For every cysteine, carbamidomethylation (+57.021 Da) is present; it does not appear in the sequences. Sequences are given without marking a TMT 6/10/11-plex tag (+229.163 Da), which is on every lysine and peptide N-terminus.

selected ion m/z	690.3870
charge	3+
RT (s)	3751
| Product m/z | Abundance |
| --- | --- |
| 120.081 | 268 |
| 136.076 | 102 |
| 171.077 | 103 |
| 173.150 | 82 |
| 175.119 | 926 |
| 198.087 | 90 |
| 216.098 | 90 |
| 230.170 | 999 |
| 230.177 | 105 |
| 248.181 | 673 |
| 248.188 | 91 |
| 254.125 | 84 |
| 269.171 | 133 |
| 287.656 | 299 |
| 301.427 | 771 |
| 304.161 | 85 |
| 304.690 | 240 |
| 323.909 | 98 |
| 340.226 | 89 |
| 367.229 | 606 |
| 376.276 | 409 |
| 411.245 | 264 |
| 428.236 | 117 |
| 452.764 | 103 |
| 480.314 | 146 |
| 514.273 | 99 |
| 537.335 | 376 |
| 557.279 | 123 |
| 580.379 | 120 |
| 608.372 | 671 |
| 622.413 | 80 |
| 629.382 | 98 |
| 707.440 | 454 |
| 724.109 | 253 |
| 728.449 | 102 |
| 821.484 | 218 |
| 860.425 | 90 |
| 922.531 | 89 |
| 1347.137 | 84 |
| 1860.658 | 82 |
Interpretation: HLGAVNTIVFVDENRR, probability 99%
Molecular formula: C88[13C]4H150N27[15N]O26 | Theoretical neutral mass: 2068.1381 Da | Mass error: +0.5 ppm | Cleavages seen: 9 of 15 | Source protein: Pre-mRNA-processing factor 17 (Cdc40, Q9DC48) | Protein positions: 417-432 | Observed mass: 2068.139 Da
Marked peaks:
y1: 175.119
y4++: 287.656
b1: 367.229
b2: 480.314
b3: 537.335
b3++: 269.171
b4: 608.372
b4++: 304.690
b5: 707.440
b6: 821.484
b6++: 411.245
b7: 922.531
y3-NH3: 428.236
y4-NH3: 557.279
b7-H2O++: 452.764
a4: 580.379
internal-NT-H2O: 198.087
internal-NT: 216.098
imm F: 120.081
cleaved tag: 230.170

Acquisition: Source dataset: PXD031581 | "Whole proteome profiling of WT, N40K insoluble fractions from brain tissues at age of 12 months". The sample comes from Mus musculus. Sample details: run type: fraction series; material: hippocampus; time: 12 months of age; extract: RIPA-insoluble fraction (8 M urea, 2% SDS); tmt mix: wild type and N40K transgenic; fraction: 15. The digesting enzyme was trypsin. The measurements used Q Exactive HF as the mass spectrometer and HCD for fragmentation.